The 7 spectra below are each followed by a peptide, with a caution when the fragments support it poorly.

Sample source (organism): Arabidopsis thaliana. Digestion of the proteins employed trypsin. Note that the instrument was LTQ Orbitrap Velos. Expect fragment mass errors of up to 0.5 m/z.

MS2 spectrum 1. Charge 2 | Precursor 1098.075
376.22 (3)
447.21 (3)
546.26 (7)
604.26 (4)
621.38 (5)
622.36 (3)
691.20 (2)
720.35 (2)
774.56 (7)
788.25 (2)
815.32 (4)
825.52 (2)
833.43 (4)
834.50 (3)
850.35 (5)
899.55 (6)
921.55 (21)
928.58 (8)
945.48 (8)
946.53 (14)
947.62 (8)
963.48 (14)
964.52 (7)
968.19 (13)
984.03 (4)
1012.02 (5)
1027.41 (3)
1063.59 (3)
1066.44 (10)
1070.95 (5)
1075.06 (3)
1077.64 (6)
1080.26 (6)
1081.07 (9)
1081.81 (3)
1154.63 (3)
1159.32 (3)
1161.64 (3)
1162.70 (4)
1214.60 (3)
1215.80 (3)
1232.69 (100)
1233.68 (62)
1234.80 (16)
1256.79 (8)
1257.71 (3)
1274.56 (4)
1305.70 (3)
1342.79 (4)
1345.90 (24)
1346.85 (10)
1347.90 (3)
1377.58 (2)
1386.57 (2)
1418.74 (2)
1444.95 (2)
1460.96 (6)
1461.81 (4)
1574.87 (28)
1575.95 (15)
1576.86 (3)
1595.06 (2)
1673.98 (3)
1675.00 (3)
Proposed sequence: LFNM[Oxidation]VNDLPTIFEVVAGTAK, 99%
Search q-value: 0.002; Precursor neutral mass: 2194.135 Da
Fragment assignments:
376.22 (3) y4
447.21 (3) y5
546.26 (7) y6
604.26 (4) b5-NH3
621.38 (5) b5
622.36 (3) none
691.20 (2) none
720.35 (2) none
774.56 (7) y8
788.25 (2) none
815.32 (4) none
825.52 (2) none
833.43 (4) b7-NH3
834.50 (3) b7-NH3 isotope
850.35 (5) b7
899.55 (6) none
921.55 (21) y9
928.58 (8) none
945.48 (8) b8-H2O
946.53 (14) b8-NH3
947.62 (8) b8-NH3 isotope
963.48 (14) b8
964.52 (7) b8 isotope
968.19 (13) y18 2+
984.03 (4) none
1012.02 (5) none
1027.41 (3) none
1063.59 (3) none
1066.44 (10) none
1070.95 (5) none
1075.06 (3) none
1077.64 (6) none
1080.26 (6) none
1081.07 (9) none
1081.81 (3) none
1154.63 (3) none
1159.32 (3) none
1161.64 (3) b10
1162.70 (4) none
1214.60 (3) none
1215.80 (3) none
1232.69 (100) y12
1233.68 (62) y12 isotope
1234.80 (16) none
1256.79 (8) b11-H2O
1257.71 (3) none
1274.56 (4) b11
1305.70 (3) none
1342.79 (4) none
1345.90 (24) y13
1346.85 (10) y13 isotope
1347.90 (3) none
1377.58 (2) none
1386.57 (2) none
1418.74 (2) none
1444.95 (2) none
1460.96 (6) y14
1461.81 (4) y14 isotope
1574.87 (28) y15
1575.95 (15) y15 isotope
1576.86 (3) none
1595.06 (2) none
1673.98 (3) y16
1675.00 (3) y16 isotope

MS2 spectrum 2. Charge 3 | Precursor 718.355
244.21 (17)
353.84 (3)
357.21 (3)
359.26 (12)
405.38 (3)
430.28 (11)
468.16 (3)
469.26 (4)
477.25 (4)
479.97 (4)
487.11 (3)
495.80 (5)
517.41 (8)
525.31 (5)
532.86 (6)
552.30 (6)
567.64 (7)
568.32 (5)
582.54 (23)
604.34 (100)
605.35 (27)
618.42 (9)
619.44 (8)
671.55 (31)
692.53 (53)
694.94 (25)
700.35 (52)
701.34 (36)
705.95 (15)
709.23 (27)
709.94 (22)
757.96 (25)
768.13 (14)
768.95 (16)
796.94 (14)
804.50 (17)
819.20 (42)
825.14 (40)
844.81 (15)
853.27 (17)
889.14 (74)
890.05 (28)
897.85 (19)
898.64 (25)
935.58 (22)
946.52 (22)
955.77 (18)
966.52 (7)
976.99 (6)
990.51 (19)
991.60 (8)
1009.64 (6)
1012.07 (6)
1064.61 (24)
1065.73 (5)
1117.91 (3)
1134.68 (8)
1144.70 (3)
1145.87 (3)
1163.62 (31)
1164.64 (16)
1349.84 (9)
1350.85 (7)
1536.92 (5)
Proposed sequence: [Gln->pyro-Glu]-QVSARPDVVEVWDATSADPK, 99%
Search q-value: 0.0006; Precursor neutral mass: 2152.043 Da
Fragment assignments:
244.21 (17) y2
353.84 (3) none
357.21 (3) none
359.26 (12) y3
405.38 (3) none
430.28 (11) y4
468.16 (3) none
469.26 (4) none
477.25 (4) none
479.97 (4) none
487.11 (3) none
495.80 (5) y9 2+
517.41 (8) y5
525.31 (5) b5
532.86 (6) b10 2+
552.30 (6) none
567.64 (7) none
568.32 (5) none
582.54 (23) b11 2+
604.34 (100) b6-H2O
605.35 (27) none
618.42 (9) y6
619.44 (8) none
671.55 (31) none
692.53 (53) none
694.94 (25) none
700.35 (52) none
701.34 (36) none
705.95 (15) none
709.23 (27) y13 2+
709.94 (22) none
757.96 (25) none
768.13 (14) none
768.95 (16) none
796.94 (14) none
804.50 (17) y8
819.20 (42) b15 2+
825.14 (40) none
844.81 (15) none
853.27 (17) none
889.14 (74) b17-H2O 2+
890.05 (28) none
897.85 (19) b17 2+
898.64 (25) none
935.58 (22) b9
946.52 (22) b18-H2O 2+
955.77 (18) b18 2+
966.52 (7) none
976.99 (6) none
990.51 (19) y9
991.60 (8) y9 isotope
1009.64 (6) none
1012.07 (6) none
1064.61 (24) b10
1065.73 (5) b10 isotope
1117.91 (3) none
1134.68 (8) none
1144.70 (3) none
1145.87 (3) none
1163.62 (31) b11
1164.64 (16) b11 isotope
1349.84 (9) b12
1350.85 (7) b12 isotope
1536.92 (5) none

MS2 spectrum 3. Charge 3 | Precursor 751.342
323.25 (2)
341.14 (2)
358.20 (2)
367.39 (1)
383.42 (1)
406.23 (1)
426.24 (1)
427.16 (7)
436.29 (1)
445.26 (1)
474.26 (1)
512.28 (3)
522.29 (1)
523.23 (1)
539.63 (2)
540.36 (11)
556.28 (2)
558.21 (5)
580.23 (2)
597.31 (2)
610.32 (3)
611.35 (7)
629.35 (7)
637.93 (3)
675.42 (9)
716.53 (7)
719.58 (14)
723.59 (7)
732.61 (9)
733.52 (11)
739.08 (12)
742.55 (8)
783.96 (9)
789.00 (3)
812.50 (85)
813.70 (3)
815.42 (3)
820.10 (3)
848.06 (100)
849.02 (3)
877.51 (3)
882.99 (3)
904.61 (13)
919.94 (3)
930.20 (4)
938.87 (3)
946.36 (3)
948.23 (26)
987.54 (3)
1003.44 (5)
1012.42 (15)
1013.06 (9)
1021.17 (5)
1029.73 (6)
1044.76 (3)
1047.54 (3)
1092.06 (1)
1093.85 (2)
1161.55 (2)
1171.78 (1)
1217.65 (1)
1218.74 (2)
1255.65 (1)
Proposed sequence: DIESIAGEYDYASDLPHNSR, 99%
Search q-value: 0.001; Precursor neutral mass: 2251.004 Da
Fragment assignments:
323.25 (2) none
341.14 (2) none
358.20 (2) none
367.39 (1) none
383.42 (1) none
406.23 (1) none
426.24 (1) none
427.16 (7) b4-H2O
436.29 (1) none
445.26 (1) none
474.26 (1) none
512.28 (3) none
522.29 (1) none
523.23 (1) none
539.63 (2) none
540.36 (11) b5-H2O
556.28 (2) none
558.21 (5) b5
580.23 (2) y10 2+
597.31 (2) none
610.32 (3) y5
611.35 (7) b6-H2O
629.35 (7) b6
637.93 (3) y11 2+
675.42 (9) y18 3+
716.53 (7) none
719.58 (14) y12 2+
723.59 (7) y6
732.61 (9) none
733.52 (11) none
739.08 (12) none
742.55 (8) none
783.96 (9) y13 2+
789.00 (3) none
812.50 (85) y14 2+
813.70 (3) none
815.42 (3) b8
820.10 (3) none
848.06 (100) y15 2+
849.02 (3) none
877.51 (3) none
882.99 (3) none
904.61 (13) y16 2+
919.94 (3) none
930.20 (4) none
938.87 (3) none
946.36 (3) none
948.23 (26) y17 2+
987.54 (3) none
1003.44 (5) none
1012.42 (15) y18 2+
1013.06 (9) none
1021.17 (5) none
1029.73 (6) none
1044.76 (3) none
1047.54 (3) none
1092.06 (1) none
1093.85 (2) none
1161.55 (2) none
1171.78 (1) none
1217.65 (1) none
1218.74 (2) none
1255.65 (1) none

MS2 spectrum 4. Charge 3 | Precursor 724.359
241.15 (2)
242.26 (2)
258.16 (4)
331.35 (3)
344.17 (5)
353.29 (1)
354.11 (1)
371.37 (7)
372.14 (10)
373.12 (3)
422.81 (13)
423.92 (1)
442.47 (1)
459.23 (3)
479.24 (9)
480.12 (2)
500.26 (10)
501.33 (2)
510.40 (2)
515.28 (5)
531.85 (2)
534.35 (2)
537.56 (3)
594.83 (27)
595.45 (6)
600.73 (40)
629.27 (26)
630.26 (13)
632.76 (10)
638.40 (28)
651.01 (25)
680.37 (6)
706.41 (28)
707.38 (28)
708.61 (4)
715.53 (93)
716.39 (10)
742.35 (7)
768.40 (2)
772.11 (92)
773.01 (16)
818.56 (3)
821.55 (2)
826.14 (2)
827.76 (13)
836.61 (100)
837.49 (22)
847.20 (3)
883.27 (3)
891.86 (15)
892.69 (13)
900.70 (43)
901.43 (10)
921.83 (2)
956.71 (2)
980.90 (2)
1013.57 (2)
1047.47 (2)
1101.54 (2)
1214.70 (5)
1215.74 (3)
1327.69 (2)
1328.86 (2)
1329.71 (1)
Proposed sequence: [Gln->pyro-Glu]-QFIQELEDDILPSEAERR, 99%
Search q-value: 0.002; Precursor neutral mass: 2170.055 Da
Fragment assignments:
241.15 (2) none
242.26 (2) none
258.16 (4) none
331.35 (3) y2
344.17 (5) a3
353.29 (1) none
354.11 (1) none
371.37 (7) none
372.14 (10) b3
373.12 (3) b3 isotope
422.81 (13) y7 2+
423.92 (1) none
442.47 (1) none
459.23 (3) none
479.24 (9) y8 2+
480.12 (2) none
500.26 (10) b4
501.33 (2) b4 isotope
510.40 (2) none
515.28 (5) none
531.85 (2) none
534.35 (2) none
537.56 (3) none
594.83 (27) y15-H2O 3+
595.45 (6) none
600.73 (40) y15 3+
629.27 (26) b5
630.26 (13) b5 isotope
632.76 (10) none
638.40 (28) y16 3+
651.01 (25) y11 2+
680.37 (6) none
706.41 (28) y12-H2O 2+
707.38 (28) none
708.61 (4) none
715.53 (93) y12 2+
716.39 (10) none
742.35 (7) b6
768.40 (2) none
772.11 (92) y13 2+
773.01 (16) none
818.56 (3) none
821.55 (2) none
826.14 (2) none
827.76 (13) none
836.61 (100) y14 2+
837.49 (22) none
847.20 (3) none
883.27 (3) none
891.86 (15) y15-NH3 2+ or y15-H2O 2+
892.69 (13) none
900.70 (43) y15 2+
901.43 (10) none
921.83 (2) none
956.71 (2) none
980.90 (2) none
1013.57 (2) none
1047.47 (2) none
1101.54 (2) b9
1214.70 (5) b10
1215.74 (3) b10 isotope
1327.69 (2) b11
1328.86 (2) b11 isotope
1329.71 (1) none

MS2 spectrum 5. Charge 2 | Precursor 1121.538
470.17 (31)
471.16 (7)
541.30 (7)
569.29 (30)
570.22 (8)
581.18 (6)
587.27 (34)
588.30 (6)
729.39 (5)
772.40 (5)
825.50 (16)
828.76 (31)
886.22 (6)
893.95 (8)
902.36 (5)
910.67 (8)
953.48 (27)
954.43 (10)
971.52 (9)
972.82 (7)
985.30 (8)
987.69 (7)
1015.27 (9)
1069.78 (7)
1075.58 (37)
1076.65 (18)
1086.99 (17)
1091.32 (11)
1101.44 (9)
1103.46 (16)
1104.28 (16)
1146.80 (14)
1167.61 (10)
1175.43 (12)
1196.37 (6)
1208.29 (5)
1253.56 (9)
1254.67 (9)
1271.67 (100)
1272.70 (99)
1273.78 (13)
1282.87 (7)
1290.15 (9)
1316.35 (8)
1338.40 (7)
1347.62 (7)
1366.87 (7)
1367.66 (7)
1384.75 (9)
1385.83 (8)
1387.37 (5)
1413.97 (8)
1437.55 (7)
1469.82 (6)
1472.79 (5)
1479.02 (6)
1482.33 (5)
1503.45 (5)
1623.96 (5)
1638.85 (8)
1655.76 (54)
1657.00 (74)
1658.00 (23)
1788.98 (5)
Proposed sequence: [Gln->pyro-Glu]-QMSGTVPSSIPVSYGSFQGTTK, 90%
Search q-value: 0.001; Precursor neutral mass: 2241.061 Da
Fragment assignments:
470.17 (31) b5-H2O
471.16 (7) none
541.30 (7) none
569.29 (30) b6-H2O
570.22 (8) none
581.18 (6) none
587.27 (34) b6
588.30 (6) b6 isotope
729.39 (5) none
772.40 (5) none
825.50 (16) y8
828.76 (31) y16 2+
886.22 (6) none
893.95 (8) none
902.36 (5) none
910.67 (8) none
953.48 (27) b10-H2O
954.43 (10) none
971.52 (9) b10
972.82 (7) none
985.30 (8) none
987.69 (7) none
1015.27 (9) none
1069.78 (7) none
1075.58 (37) y10
1076.65 (18) y10 isotope
1086.99 (17) none
1091.32 (11) none
1101.44 (9) none
1103.46 (16) none
1104.28 (16) none
1146.80 (14) none
1167.61 (10) b12
1175.43 (12) none
1196.37 (6) none
1208.29 (5) none
1253.56 (9) y12-H2O
1254.67 (9) none
1271.67 (100) y12
1272.70 (99) y12 isotope
1273.78 (13) none
1282.87 (7) none
1290.15 (9) none
1316.35 (8) none
1338.40 (7) none
1347.62 (7) none
1366.87 (7) y13-H2O
1367.66 (7) y13-NH3
1384.75 (9) y13
1385.83 (8) y13 isotope
1387.37 (5) none
1413.97 (8) none
1437.55 (7) none
1469.82 (6) none
1472.79 (5) none
1479.02 (6) none
1482.33 (5) none
1503.45 (5) none
1623.96 (5) none
1638.85 (8) y16-NH3
1655.76 (54) y16
1657.00 (74) none
1658.00 (23) none
1788.98 (5) none

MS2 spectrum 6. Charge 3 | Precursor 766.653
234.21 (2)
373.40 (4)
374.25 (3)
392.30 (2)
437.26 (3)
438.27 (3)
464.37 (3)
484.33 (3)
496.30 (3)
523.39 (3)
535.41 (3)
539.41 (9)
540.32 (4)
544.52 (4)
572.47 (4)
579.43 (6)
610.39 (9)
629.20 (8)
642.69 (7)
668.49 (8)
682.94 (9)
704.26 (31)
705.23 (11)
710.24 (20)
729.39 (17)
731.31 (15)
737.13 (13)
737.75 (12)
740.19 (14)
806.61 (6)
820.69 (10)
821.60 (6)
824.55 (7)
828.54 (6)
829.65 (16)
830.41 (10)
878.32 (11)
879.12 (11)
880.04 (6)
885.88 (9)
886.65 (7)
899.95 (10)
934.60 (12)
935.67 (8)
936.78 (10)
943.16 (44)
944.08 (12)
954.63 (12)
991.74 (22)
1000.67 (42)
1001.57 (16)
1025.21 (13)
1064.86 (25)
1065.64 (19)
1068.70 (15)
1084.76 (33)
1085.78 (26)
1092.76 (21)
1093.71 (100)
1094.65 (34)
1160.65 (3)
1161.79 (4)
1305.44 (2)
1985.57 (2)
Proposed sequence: unassigned
Precursor neutral mass: 2296.937 Da

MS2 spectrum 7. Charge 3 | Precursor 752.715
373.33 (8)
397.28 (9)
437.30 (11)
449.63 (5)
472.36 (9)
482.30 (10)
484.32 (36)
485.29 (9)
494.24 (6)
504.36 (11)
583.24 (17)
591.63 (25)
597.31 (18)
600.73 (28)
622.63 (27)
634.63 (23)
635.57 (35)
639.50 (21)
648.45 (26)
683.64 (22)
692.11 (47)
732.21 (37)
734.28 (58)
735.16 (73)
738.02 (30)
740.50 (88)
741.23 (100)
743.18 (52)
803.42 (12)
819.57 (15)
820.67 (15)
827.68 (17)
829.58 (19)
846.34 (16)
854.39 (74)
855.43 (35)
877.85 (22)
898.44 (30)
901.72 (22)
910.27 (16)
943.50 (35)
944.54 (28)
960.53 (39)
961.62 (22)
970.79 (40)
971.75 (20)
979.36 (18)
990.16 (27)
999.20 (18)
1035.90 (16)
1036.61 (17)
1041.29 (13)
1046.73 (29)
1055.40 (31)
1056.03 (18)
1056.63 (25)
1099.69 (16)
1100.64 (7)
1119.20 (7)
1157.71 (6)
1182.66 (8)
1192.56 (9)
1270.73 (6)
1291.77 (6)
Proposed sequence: no peptide assigned
Precursor neutral mass: 2255.123 Da